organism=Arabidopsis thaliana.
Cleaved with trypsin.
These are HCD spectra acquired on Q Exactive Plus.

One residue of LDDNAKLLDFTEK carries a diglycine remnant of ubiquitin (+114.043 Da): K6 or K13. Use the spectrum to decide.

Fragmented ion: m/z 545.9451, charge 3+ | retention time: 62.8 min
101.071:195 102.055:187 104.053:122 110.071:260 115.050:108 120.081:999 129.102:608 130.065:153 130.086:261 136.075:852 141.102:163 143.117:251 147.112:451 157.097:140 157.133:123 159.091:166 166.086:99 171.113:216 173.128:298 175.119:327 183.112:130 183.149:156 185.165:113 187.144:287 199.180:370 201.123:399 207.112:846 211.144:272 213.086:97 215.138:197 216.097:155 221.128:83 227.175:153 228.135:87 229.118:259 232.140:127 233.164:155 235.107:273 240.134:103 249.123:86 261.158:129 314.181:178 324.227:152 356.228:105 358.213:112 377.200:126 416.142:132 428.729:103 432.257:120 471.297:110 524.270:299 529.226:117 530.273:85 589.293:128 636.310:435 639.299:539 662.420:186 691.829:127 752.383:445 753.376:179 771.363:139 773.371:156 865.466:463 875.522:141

The peptide is LDDNAK[GG]LLDFTEK, with the modification on K6. On the basis of y1 at 147.112, y4 at 524.270 and b6 at 771.363, the site that fits is K6, not K13.

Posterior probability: 99%
Peak labels: {"y1": 147.112, "y3": 377.200, "y4": 524.270, "y5": 639.299, "y6": 752.383, "y7": 865.466, "b2": 229.118, "b5": 529.226, "b6": 771.363, "y1-H2O": 129.102, "y1-NH3": 130.086, "a2": 201.123, "DDNA internal": 416.142, "imm(E)": 102.055, "imm(F)": 120.081}